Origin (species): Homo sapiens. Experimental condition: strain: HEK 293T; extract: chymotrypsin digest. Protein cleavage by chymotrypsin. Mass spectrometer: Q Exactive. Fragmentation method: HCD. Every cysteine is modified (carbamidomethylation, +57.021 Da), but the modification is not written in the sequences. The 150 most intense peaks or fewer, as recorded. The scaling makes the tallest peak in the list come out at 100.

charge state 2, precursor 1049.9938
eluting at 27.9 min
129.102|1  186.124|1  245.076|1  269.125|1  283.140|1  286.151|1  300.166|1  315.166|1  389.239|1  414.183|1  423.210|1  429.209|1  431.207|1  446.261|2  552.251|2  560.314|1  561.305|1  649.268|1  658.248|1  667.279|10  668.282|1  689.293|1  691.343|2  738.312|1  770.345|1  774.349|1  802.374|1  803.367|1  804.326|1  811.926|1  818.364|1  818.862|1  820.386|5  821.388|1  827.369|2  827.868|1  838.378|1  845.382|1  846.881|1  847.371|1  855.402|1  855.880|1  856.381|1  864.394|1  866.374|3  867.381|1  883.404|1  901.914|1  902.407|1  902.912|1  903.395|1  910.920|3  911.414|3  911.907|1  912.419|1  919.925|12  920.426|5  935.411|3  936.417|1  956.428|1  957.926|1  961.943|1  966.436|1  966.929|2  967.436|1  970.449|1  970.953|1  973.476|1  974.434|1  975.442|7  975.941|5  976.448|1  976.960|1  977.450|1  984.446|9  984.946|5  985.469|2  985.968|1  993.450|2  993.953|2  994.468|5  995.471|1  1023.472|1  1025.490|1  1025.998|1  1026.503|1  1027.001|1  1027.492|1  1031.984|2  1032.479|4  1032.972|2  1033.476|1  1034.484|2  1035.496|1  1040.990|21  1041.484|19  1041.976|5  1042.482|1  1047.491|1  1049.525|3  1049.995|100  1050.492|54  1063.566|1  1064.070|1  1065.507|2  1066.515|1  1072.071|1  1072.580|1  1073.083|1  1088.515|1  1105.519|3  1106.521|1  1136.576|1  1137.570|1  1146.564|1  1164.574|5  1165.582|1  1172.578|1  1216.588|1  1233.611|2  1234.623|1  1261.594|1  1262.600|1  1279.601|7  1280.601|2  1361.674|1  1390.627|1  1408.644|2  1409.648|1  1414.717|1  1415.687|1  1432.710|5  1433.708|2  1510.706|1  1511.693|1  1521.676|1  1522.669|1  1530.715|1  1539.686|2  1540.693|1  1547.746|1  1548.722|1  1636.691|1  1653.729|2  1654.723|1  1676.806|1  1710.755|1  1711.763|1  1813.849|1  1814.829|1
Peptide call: ERHEDAQKAVDEMNGKEL
Match probability: 99%
Chemical formula: C85H139N27O33S; Mass error: -0.9 ppm; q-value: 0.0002
Fragment annotation: 1049.995 -> p^2, 1050.492 -> p^2 M+1, 1040.990 -> p-18^2, 1041.484 -> p-18^2 M+1, 919.925 -> b16^2, 667.279 -> b5, 984.446 -> b17^2, 975.442 -> b17-18^2, 1279.601 -> b11, 920.426 -> b16^2 M+1, 820.386 -> y7, 1164.574 -> b10, 975.941 -> b17-18^2 M+1, 994.468 -> b8, 984.946 -> b17^2 M+1, 1432.710 -> y13, 935.411 -> y8, 911.414 -> b16-18^2 M+1, 910.920 -> b16-18^2, 1105.519 -> y10, 866.374 -> b7, 985.469 -> y17^2, 1280.601 -> b11 M+1, 1408.644 -> b12, 1539.686 -> b13, 446.261 -> y4, 1653.729 -> b14, 1065.507 -> b9, 691.343 -> y6, 1034.484 -> y9, 827.369 -> b14^2, 552.251 -> b4, 1433.708 -> y13 M+1, 1233.611 -> y11, 855.880 -> b15^2, 976.448 -> b17-18^2 M+2, 286.151 -> b2, 389.239 -> y3, 668.282 -> b5 M+1, 269.125 -> b2-17, 1165.582 -> b10 M+1, 985.968 -> y17^2 M+1, 1813.849 -> y16, 1136.576 -> a10, 1047.491 -> b9-18, 1710.755 -> b15, 738.312 -> b6, 821.388 -> y7 M+1, 186.124 -> int GK, 1261.594 -> b11-18, 802.374 -> y7-18, 300.166 -> int NGK, 1547.746 -> y14, 995.471 -> b8 M+1, 936.417 -> y8 M+1, 1654.723 -> b14 M+1, 1409.648 -> b12 M+1, 1540.693 -> b13 M+1, 649.268 -> b5-18, 1146.564 -> b10-18, 1106.521 -> y10 M+1, 423.210 -> b3, 429.209 -> int NGKE, 1035.496 -> y9 M+1, 818.862 -> b14-17^2, 856.381 -> b15^2 M+1, 827.868 -> b14^2 M+1, 1511.693 -> a13, 846.881 -> b15-18^2, 847.371 -> b15-17^2, 803.367 -> y7-17, 1711.763 -> b15 M+1, 1234.623 -> y11 M+1, 1066.515 -> b9 M+1, 1415.687 -> y13-17, 838.378 -> a7, 770.345 -> b13^2, 867.381 -> b7 M+1, 1361.674 -> y12, 1137.570 -> a10 M+1, 315.166 -> int GKE, 1216.588 -> y11-17, 1262.600 -> b11-18 M+1, 1522.669 -> b13-17, 818.364 -> b14-18^2, 431.207 -> int MNGK, 1390.627 -> b12-18, 1636.691 -> b14-17, 245.076 -> int ED, 1530.715 -> y14-17, 1521.676 -> b13-18